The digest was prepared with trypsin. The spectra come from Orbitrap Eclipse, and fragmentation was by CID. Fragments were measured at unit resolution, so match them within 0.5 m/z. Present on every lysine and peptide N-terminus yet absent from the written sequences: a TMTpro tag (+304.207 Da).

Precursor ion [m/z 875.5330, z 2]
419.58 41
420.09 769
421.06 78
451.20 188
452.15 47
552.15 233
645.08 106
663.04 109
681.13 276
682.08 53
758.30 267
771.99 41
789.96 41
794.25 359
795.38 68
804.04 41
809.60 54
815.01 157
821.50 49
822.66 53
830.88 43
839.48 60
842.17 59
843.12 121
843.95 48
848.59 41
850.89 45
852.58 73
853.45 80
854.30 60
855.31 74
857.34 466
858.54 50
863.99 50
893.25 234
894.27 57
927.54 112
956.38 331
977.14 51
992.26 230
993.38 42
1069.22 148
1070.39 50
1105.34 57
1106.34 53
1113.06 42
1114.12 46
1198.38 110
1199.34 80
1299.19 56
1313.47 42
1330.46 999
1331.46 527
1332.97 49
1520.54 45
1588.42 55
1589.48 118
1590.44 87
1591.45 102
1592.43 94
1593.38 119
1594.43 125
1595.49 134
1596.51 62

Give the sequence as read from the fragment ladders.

With m/z 875.5330 and charge 2+, the precursor has a neutral mass of 1749.051 Da.

Reading from the C-terminal end, the y series starts at water plus a proton (19.018):
y1 451.20: +432.18 = K(+304.21)
y2 552.15: +100.95 = T
y3 681.13: +128.98 = E
y4 794.25: +113.12 = L/I
y5 893.25: +99.00 = V
y6 992.26: +99.01 = V
y7 1105.34: +113.08 = L/I
y9 1330.46: +225.12 = tentatively P + Q, order unknown
Going from the last y ion to the whole peptide (MH+): 419.60 = D with the terminal +304.21

Series: b; read from: N-terminus; start: a proton (1.007):
b1 420.09: +419.08 = D with the terminal +304.21
b3 645.08: +224.99 = tentatively P + Q, order unknown
b4 758.30: +113.22 = L/I
b5 857.34: +99.04 = V
b6 956.38: +99.04 = V
b7 1069.22: +112.84 = L/I
b8 1198.38: +129.16 = E
Final b -> MH+ less water: 533.67 = tentatively K(+304.21) + T, order unknown

The steps fix D<224.99>LVVLETK, where a mass stands for residues that they leave open. Any L could be I.

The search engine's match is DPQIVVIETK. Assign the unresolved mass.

224.99 Da is PQ, whose residues add up to 225.111.
Its calculated mass is 1749.053 Da, and the precursor gives 1749.051.

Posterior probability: 99%
Annotated peaks: 451.20 y1, 552.15 y2, 681.13 y3, 794.25 y4, 893.25 y5, 992.26 y6, 1105.34 y7, 1330.46 y9, 420.09 b1, 645.08 b3, 758.30 b4, 857.34 b5, 956.38 b6, 1069.22 b7, 1198.38 b8, 663.04 y3-H2O, 1313.47 y9-NH3, 421.06 b1 isotope, 452.15 y1 isotope, 682.08 y3 isotope, 795.38 y4 isotope, 858.54 b5 isotope, 894.27 y5 isotope, 993.38 y6 isotope, 1070.39 b7 isotope, 1199.34 b8 isotope, 1331.46 y9 isotope